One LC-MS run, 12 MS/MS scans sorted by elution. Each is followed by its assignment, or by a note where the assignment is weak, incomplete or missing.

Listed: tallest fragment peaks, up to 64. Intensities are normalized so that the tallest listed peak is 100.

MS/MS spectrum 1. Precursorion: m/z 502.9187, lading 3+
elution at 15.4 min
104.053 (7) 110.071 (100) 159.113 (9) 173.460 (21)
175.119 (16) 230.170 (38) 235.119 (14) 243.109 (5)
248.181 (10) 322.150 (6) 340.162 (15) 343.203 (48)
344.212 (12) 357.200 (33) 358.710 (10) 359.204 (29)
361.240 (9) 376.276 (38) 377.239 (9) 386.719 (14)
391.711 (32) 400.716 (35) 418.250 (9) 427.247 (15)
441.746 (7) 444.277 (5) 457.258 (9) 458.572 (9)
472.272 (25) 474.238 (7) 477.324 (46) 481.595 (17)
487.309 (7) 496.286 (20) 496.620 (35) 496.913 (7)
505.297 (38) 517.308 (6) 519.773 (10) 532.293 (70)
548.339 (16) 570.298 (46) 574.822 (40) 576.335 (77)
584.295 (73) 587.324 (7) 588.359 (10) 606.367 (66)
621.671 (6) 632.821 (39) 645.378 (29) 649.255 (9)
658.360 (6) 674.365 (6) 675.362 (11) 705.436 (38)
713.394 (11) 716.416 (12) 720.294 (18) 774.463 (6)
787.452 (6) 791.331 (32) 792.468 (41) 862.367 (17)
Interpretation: (tmt)-STNIAAAASEPHS + a sodium ion in place of a proton (+21.982 Da) (site open) (fairly confident)
Source protein: 5'-deoxynucleotidase HDDC2 (HDDC2, Q7Z4H3); Protein's organism: Homo sapiens
Fragment ions:
ion	m/z
y2 +HS	243.109
y3 +P	340.162
y6 +ASE(na)	649.255
y7 +A	720.294
y8 +A	791.331
y9 +A	862.367
b2 +(tmt)-ST	418.250
b3 +N	532.293
b4 +I	645.378
b5 +A	716.416
b6 +A	787.452
y3-H2O	322.150
p-H2O³⁺	496.913
imm. H	110.071
cleaved tag	230.170

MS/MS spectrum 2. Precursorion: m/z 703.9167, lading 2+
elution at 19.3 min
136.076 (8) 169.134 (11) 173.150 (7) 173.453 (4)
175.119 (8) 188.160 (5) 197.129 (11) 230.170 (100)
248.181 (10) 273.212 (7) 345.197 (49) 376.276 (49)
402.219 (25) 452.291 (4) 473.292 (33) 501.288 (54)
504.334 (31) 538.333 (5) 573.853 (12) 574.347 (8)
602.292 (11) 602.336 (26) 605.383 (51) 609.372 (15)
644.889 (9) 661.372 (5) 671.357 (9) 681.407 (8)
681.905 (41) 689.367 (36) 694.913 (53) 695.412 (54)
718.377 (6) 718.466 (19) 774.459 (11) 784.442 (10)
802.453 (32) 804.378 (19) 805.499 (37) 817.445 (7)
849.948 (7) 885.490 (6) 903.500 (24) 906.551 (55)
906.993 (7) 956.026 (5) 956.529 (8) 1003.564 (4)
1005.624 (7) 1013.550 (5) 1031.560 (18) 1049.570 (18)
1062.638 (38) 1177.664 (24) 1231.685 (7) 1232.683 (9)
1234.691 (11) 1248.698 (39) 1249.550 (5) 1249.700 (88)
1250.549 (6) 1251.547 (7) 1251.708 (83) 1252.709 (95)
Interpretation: (tmt)-N(deam)GVTSLTQK(tmt) (confident)
Mods: a TMT 6/10/11-plex tag on the N-terminus, deamidation on N1 and a TMT 6/10/11-plex tag on K9; Formula: C55[13C]8H109N13[15N]2O20; Calculated mass: 1405.8182 Da; Precursor error: +0.4 ppm; Share of listed intensity explained: 57%; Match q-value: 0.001; Source protein: Outer dense fiber protein 2 (ODF2, Q5BJF6); Protein's organism: Homo sapiens
Fragment ions:
ion	m/z
y1 +K(tmt)	376.276
y2 +Q	504.334
y3 +T	605.383
y4 +L	718.466
y5 +S	805.499
y6 +T	906.551
y7 +V	1005.624
y8 +G	1062.638
b1 +(tmt)-N(deam)	345.197
b2 +G	402.219
b3 +V	501.288
b4 +T	602.336
b5 +S	689.367
b6 +L	802.453
b7 +T	903.500
b8 +Q	1031.560
b5-H2O	671.357
b6-H2O	784.442
b7-H2O	885.490
b8-H2O	1013.550
a3	473.292
a5	661.372
a6	774.459
a8	1003.564
p-H2O²⁺	694.913
cleaved tag	230.170
p-H2O²⁺ M+1	695.412

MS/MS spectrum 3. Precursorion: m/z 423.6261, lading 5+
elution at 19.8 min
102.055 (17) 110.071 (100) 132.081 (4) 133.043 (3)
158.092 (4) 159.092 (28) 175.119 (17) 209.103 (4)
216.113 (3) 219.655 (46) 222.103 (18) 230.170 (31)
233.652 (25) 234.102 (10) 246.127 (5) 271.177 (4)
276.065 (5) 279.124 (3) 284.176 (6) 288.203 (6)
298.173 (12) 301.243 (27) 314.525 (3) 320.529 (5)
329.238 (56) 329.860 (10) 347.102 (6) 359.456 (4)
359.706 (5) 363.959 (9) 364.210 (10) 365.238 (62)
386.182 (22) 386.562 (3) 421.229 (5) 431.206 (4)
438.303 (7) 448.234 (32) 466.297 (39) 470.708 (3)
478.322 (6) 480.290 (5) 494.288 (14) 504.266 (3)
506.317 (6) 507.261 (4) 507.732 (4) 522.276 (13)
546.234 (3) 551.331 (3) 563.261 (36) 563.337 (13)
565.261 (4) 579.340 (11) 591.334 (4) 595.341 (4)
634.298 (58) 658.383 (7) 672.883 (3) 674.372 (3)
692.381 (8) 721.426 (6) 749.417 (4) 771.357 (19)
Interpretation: (tmt)-ARVHEYLGWHADC(cam)IR with an M+2 precursor (fairly confident)
Mods: a TMT 6/10/11-plex tag on the N-terminus and carbamidomethylation on C13; Formula: C91[13C]4H143N28[15N]O24S; Calculated mass: 2111.0686 Da; Share of listed intensity explained: 45%; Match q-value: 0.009
Fragment ions:
ion	m/z
y1 +R	175.119
y2 +I	288.203
y3 +C(cam)	448.234
y4 +D	563.261
y5 +A	634.298
y6 +H	771.357
y6²⁺	386.182
y8²⁺ +GW	507.732
y1-NH3	158.092
y2-NH3	271.177
y3-NH3	431.206
y4-NH3	546.234
y7-NH3²⁺	470.708
int ADC(cam)	347.102
int RVHE	522.276
imm. E	102.055
imm. H	110.071
imm. C(cam)	133.043
imm. W	159.092
cleaved tag	230.170

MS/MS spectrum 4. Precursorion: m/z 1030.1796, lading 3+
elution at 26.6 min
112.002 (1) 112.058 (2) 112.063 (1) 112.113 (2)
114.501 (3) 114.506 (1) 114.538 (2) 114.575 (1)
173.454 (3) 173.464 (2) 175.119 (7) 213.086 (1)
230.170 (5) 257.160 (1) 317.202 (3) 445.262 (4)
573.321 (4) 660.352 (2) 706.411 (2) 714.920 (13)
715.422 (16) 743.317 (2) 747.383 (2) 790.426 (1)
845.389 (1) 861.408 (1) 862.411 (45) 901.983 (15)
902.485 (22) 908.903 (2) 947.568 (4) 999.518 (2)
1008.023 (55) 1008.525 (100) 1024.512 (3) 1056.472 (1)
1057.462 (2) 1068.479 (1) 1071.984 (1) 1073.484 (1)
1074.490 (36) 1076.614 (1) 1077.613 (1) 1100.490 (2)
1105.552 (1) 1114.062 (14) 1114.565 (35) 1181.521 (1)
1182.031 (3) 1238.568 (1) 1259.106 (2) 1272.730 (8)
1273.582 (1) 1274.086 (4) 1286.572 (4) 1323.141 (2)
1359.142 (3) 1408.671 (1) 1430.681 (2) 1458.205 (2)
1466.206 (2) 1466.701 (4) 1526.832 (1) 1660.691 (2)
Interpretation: (tmt)-SQQSSDPDPN(deam)C(cam)VDRPVEGYLAVAVVR (confident)
Mods: a TMT 6/10/11-plex tag on the N-terminus, deamidation on N10 and carbamidomethylation on C11; Formula: C128[13C]4H211N36[15N]O46S; Calculated mass: 3087.5134 Da; Precursor error: +1.1 ppm; Share of listed intensity explained: 91%; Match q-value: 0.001; Source protein: Lactotransferrin (LTF, P02788); Protein's organism: Homo sapiens
Fragment ions:
ion	m/z
y1 +R	175.119
y9	947.568
y10 +E	1076.614
y12 +PV	1272.730
y13²⁺ +R	714.920
y16²⁺ +C(cam)VD	901.983
y18²⁺ +PN(deam)	1008.023
y20²⁺ +PD	1114.062
b1 +(tmt)-S	317.202
b2 +Q	445.262
b3 +Q	573.321
b4 +S	660.352
b5 +S	747.383
b6 +D	862.411
b8 +PD	1074.490
b10 +PN(deam)	1286.572
b13 +C(cam)VD	1660.691
b14²⁺ +R	908.903
b19²⁺	1181.521
b21²⁺ +LA	1273.582
y2-NH3	257.160
y13-NH3²⁺	706.411
y14-NH3	1526.832
y18-NH3²⁺	999.518
y20-NH3²⁺	1105.552
b6-NH3	845.389
b8-H2O	1056.472
b8-NH3	1057.462
p-NH3³⁺	1024.512
int DP	213.086
int PN(deam)C(cam)VDR	743.317
cleaved tag	230.170
y13²⁺ M+1	715.422
y16²⁺ M+1	902.485
y18²⁺ M+1	1008.525
y10 M+1	1077.613
y20²⁺ M+1	1114.565
b19²⁺ M+1	1182.031
b21²⁺ M+1	1274.086

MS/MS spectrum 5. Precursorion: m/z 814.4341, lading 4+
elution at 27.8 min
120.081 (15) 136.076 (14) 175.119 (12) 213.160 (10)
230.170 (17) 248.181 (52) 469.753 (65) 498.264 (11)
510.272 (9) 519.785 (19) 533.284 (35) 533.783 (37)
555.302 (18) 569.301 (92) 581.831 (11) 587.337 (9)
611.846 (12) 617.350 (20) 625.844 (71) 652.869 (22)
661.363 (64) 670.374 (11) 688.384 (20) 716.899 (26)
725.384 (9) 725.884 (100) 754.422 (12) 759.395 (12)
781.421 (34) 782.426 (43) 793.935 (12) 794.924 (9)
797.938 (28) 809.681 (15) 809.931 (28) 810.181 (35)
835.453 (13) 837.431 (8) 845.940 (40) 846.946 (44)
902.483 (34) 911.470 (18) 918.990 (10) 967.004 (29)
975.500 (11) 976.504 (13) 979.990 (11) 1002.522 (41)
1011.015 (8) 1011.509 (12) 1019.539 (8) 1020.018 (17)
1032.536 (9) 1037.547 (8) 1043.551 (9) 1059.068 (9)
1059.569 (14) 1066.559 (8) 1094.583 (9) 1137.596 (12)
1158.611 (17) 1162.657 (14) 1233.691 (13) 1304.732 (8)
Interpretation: unidentified

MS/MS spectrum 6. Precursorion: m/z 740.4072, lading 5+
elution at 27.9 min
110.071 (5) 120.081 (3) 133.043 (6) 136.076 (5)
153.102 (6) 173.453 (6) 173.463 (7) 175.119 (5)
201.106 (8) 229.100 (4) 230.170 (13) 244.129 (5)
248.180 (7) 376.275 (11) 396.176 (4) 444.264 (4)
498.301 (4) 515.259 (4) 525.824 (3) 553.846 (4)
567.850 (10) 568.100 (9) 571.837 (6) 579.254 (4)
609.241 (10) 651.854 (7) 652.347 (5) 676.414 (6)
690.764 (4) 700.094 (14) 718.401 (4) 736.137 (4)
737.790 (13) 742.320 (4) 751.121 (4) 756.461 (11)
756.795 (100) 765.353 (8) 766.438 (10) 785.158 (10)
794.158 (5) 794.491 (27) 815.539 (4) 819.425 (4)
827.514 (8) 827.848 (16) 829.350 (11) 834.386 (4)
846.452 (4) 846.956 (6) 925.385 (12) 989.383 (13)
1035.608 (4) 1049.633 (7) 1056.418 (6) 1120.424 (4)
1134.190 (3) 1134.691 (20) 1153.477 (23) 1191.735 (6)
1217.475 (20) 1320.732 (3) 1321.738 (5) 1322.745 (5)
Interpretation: (tmt)-K(tmt)LDREEIK(tmt)PVMALGIVPMC(cam)SYQM(ox)ER with an M+1 precursor (confident)
Mods: a TMT 6/10/11-plex tag on the N-terminus, a TMT 6/10/11-plex tag on K1, a TMT 6/10/11-plex tag on K8, carbamidomethylation on C19 and oxidation on M23; Formula: C153[13C]12H277N38[15N]3O45S4; Calculated mass: 3695.9844 Da; Share of listed intensity explained: 65%; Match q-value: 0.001; Source protein: Carnitine O-palmitoyltransferase 1, muscle isoform (CPT1B, Q92523); Protein's organism: Homo sapiens
Fragment ions:
ion	m/z
y1 +R	175.119
y4 +QM(ox)E	579.254
y5 +Y	742.320
y6 +S	829.350
y7 +C(cam)	989.383
y8 +M	1120.424
y9 +P	1217.475
y9²⁺	609.241
b3 +(tmt)-K(tmt)LD	815.539
b11³⁺	676.414
b12²⁺ +A	1049.633
b12³⁺	700.094
b13³⁺ +L	737.790
b14²⁺ +G	1134.691
b14³⁺	756.795
b15³⁺ +I	794.491
b16³⁺ +V	827.514
y4-CH4SO	515.259
y6-CH4SO	765.353
y7-CH4SO	925.385
y8-CH4SO	1056.418
y9-CH4SO	1153.477
int PM-CO	201.106
int PM	229.100
imm. C(cam)	133.043
imm. Y	136.076
cleaved tag	230.170
b16³⁺ M+1	827.848

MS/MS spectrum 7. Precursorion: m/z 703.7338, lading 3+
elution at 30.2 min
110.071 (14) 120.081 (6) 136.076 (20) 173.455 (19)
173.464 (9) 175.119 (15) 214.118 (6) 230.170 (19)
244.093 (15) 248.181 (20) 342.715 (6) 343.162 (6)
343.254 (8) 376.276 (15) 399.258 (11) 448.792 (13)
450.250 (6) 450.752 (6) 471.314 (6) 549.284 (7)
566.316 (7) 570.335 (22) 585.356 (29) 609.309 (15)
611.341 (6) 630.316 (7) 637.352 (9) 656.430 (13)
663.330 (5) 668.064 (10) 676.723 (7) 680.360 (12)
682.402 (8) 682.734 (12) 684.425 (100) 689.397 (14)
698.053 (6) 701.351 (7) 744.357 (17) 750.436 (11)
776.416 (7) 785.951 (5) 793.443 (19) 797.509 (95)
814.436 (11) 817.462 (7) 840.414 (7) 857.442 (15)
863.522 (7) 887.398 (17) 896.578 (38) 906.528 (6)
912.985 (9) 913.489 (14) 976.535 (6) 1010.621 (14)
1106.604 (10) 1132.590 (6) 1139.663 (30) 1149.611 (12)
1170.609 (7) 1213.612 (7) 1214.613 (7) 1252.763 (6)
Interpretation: QAEALRPFGEAPRELRLR (tentative)
Fragment ions:
ion	m/z
y1 +R	175.119
y8	1010.621
y9 +E	1139.663
y9²⁺	570.335
b8	913.489
p-NH3³⁺	698.053
imm. F	120.081

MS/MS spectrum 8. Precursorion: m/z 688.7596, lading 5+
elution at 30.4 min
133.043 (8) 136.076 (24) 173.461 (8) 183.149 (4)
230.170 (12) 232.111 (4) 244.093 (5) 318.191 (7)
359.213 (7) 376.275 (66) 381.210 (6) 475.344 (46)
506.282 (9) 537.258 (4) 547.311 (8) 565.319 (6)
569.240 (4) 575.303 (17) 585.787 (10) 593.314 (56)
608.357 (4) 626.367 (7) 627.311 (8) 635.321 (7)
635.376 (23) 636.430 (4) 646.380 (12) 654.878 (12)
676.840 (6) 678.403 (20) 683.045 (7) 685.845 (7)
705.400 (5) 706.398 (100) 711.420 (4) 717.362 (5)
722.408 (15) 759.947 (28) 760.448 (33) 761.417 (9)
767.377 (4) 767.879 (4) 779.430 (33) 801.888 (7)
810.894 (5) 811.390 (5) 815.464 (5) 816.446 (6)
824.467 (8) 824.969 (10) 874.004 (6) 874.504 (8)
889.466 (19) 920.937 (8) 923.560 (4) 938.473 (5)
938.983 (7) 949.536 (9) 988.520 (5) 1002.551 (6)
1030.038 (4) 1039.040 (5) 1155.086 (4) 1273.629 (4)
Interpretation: (tmt)-EFSLPPC(cam)VDEK(tmt)DVTYSYGLGSC(cam)VK(tmt) with an M+2 precursor (confident)
Mods: a TMT 6/10/11-plex tag on the N-terminus, carbamidomethylation on C7, a TMT 6/10/11-plex tag on K11, carbamidomethylation on C22 and a TMT 6/10/11-plex tag on K24; Formula: C145[13C]12H244N31[15N]3O47S2; Calculated mass: 3436.7503 Da; Share of listed intensity explained: 61%; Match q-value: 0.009; Source protein: Outer dense fiber protein 1 (ODF1, Q14990); Protein's organism: Homo sapiens
Fragment ions:
ion	m/z
y1 +K(tmt)	376.275
y2 +V	475.344
y3 +C(cam)	635.376
y3²⁺	318.191
y4 +S	722.408
y5 +G	779.430
y7 +GL	949.536
b1 +(tmt)-E	359.213
b2 +F	506.282
b3 +S	593.314
b4 +L	706.398
b18²⁺	1273.629
y5-H2O	761.417
y5-H2O²⁺	381.210
y6-H2O	874.504
b3-H2O	575.303
a3	565.319
a4	678.403
int PPC(cam)VD	569.240
int DEK(tmt)D	717.362
imm. C(cam)	133.043
imm. Y	136.076
cleaved tag	230.170

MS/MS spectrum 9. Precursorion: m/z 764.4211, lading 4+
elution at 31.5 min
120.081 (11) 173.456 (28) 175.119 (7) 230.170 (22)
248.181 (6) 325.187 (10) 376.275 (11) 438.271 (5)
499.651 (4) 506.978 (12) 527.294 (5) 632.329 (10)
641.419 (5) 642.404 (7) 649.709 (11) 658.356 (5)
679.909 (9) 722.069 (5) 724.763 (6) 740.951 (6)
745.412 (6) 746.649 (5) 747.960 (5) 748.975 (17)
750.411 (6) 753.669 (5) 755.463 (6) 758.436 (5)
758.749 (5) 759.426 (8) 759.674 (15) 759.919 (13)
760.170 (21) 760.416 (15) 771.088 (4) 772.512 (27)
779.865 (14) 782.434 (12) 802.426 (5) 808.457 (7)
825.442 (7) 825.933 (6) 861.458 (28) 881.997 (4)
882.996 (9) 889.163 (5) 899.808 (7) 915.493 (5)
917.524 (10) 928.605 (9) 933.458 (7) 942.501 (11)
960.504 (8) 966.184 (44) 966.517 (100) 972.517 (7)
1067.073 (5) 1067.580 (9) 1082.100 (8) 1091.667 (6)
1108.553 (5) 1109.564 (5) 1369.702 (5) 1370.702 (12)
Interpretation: (tmt)-C(cam)LELFSELAEDK(tmt)ENYK(tmt)K(tmt) + a sodium ion in place of a proton (+21.982 Da) (site open) (fairly confident)
Source protein: Heat shock protein HSP 90-beta (HSP90AB1, P08238); Protein's organism: Homo sapiens
Fragment ions:
ion	m/z
y1 +K(tmt)	376.275
y6²⁺	748.975
y6³⁺	499.651
y8²⁺ +E(na)D	881.997
y9²⁺ +A	917.524
y10³⁺ +L	649.709
y12²⁺ +SE	1082.100
y14³⁺ +LF	808.457
y16³⁺ +LE	889.163
b3 +(tmt)-C(cam)LE	632.329
b4 +L	745.412
b7 +FSE	1108.553
p-H2O⁴⁺	759.919
p-NH3⁴⁺	760.170
imm. F	120.081
cleaved tag	230.170
p-NH3⁴⁺ M+1	760.416
b7 M+1	1109.564

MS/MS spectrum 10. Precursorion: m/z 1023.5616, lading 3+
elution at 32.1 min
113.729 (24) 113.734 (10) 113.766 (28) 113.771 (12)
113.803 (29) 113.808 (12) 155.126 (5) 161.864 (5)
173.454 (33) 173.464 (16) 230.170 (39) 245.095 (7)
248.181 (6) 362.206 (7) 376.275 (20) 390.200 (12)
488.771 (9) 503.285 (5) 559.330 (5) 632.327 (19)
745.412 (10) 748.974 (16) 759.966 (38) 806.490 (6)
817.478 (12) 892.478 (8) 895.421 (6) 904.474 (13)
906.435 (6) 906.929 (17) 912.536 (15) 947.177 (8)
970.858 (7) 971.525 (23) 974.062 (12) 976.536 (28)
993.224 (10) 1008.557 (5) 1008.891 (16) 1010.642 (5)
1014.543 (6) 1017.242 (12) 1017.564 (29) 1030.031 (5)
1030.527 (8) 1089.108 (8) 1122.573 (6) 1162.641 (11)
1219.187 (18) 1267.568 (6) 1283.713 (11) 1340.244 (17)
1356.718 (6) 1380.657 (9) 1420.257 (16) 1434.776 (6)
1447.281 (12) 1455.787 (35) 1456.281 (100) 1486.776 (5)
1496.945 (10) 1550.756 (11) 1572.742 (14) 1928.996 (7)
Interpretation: (tmt)-C(cam)LELFTELAEDK(tmt)ENYK(tmt)K(tmt) plus a sodium ion in place of a proton (+21.982 Da), site not determined (fairly confident)
Source protein: Heat shock protein HSP 90-alpha (HSP90AA1, P07900); Protein's organism: Homo sapiens
Fragment ions:
ion	m/z
y1 +K(tmt)	376.275
y4 +NYK(tmt)	1010.642
y6 +K(tmt)E	1496.945
y6²⁺	748.974
y7²⁺ +D(na)	817.478
y10²⁺ +LAE	974.062
y12²⁺ +TE	1089.108
y13²⁺ +F	1162.641
y14²⁺ +L	1219.187
y15²⁺ +E	1283.713
y16²⁺ +L	1340.244
b1 +(tmt)-C(cam)	390.200
b2 +L	503.285
b3 +E	632.327
b4 +L	745.412
b5 +F	892.478
b7 +TE	1122.573
b11	1572.742
b13²⁺ +K(tmt)E	1030.031
a1	362.206
p-H2O³⁺	1017.564
cleaved tag	230.170
b13²⁺ M+1	1030.527

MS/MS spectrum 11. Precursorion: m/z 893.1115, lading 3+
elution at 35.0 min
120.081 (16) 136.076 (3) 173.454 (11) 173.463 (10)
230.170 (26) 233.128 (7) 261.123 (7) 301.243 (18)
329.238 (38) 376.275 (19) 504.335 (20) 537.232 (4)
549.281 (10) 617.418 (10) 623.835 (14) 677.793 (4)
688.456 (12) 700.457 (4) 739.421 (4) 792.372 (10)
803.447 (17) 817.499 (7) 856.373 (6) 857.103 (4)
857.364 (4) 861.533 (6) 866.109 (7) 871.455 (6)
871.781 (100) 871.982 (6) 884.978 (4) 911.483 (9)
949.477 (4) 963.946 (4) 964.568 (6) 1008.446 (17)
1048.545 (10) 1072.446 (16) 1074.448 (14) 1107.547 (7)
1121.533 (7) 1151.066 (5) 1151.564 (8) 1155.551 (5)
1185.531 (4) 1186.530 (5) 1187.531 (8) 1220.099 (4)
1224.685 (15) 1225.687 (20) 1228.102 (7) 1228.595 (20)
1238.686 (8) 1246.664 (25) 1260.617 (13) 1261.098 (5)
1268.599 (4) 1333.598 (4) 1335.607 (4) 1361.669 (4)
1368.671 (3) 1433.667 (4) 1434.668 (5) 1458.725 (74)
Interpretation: unidentified

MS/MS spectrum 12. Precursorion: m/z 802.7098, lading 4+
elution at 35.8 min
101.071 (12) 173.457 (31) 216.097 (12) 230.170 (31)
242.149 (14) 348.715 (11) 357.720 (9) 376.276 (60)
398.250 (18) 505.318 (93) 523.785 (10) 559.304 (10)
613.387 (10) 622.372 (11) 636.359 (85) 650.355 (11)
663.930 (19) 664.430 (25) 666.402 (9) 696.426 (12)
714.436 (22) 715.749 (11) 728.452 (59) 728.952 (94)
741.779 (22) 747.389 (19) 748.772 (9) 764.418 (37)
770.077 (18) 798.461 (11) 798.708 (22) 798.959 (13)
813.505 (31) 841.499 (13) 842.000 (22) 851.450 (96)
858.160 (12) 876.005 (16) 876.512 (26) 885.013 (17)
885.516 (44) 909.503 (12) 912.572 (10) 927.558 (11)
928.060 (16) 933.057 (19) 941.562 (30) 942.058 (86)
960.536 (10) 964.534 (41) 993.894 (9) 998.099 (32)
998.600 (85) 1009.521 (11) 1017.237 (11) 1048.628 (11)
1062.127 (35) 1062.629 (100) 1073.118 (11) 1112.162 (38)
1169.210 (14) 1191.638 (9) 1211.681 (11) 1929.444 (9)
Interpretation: no confident match

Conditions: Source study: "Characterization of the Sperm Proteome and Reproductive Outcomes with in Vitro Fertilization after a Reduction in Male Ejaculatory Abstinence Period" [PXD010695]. Material from Homo sapiens was analysed. Proteins were digested with trypsin. The spectra come from Orbitrap Fusion, and fragmentation was by HCD.